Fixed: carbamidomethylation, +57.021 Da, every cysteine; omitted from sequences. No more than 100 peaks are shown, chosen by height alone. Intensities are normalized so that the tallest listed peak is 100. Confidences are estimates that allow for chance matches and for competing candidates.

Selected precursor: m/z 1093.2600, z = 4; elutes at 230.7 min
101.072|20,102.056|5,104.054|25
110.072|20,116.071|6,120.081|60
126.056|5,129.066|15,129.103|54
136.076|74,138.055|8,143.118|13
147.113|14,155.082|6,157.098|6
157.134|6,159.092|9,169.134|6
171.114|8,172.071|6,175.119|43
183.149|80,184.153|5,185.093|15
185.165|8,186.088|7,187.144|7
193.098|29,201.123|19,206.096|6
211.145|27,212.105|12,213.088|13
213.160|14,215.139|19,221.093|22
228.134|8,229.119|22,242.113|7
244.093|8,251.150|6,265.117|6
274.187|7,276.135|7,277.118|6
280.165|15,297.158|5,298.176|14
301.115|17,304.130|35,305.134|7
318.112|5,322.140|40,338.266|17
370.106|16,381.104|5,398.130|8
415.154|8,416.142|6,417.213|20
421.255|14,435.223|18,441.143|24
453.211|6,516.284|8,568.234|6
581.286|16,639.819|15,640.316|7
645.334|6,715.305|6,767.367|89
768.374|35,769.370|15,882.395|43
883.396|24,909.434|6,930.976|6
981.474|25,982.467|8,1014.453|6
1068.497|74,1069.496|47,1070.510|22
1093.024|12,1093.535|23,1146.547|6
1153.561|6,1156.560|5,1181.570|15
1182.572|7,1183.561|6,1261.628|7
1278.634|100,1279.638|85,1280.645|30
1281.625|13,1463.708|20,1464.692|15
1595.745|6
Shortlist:
1. GYTLVEYETYKEAQAAMEGLNGQDLMGQPISVDWCFVR selected as M+1: speculative
2. GYTLVEYETYKEAQAAMEGLN[+0.9840]GQDLMGQPISVDWCFVR: speculative
3. GYTLVEYETYKEAQAAMEGLNGQDLMGQ[+0.9840]PISVDWCFVR: speculative
Protein: RNA-binding protein 8A (RBM8A, Q9Y5S9)
Position in protein: 115-152
Ion assignments, taking the likeliest candidate: imm(Q) 101.072 | imm(E) 102.056 | imm(M) 104.054 | imm(F) 120.081 | imm(Y) 136.076 | internal-GL-CO 143.118 | imm(W) 159.092 | internal-GL 171.114 | internal-NG 172.071 | y1 175.119 | internal-PI-CO 183.149 | internal-PI-CO 13C 184.153 | internal-LV-CO 185.165 | internal-GQ 186.088 | internal-TL-CO 187.144 | a2 193.098 | internal-IS 201.123 | internal-PI 211.145 | internal-LV 213.160 | internal-TL 215.139 | b2 221.093 | internal-LN 228.134 | internal-VE 229.119 | internal-QD 244.093 | internal-YT 265.117 | y2 274.187 | internal-PIS-H2O 280.165 | internal-PIS 298.176 | internal-GQD 301.115 | b3-H2O 304.130 | b3-H2O 13C 305.134 | internal-MEG 318.112 | b3 322.140 | b4-H2O 417.213 | y3 421.255 | b4 435.223 | b5-H2O 516.284 | y4 581.286 | y10++ 639.819 | y10++ 13C 640.316 | y5 767.367 | y5 13C 768.374 | y6 882.395 | y6 13C 883.396 | b16++ 909.434 | y7 981.474 | y8 1068.497 | y8 13C 1069.496 | y20++ 1146.547 | y9 1181.570 | y9 13C 1182.572 | y10 1278.634 | y10 13C 1279.638 | y10 13C2 1280.645 | y12 1463.708

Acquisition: Sample: Homo sapiens. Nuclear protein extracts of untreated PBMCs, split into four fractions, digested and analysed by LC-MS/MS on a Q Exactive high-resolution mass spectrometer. Conditions of this sample: material: peripheral blood mononuclear cells; treatment: untreated control; extract: nuclear proteins; method: Q Exactive LC-MS/MS. Proteolysis: trypsin. Precursors were fragmented using HCD.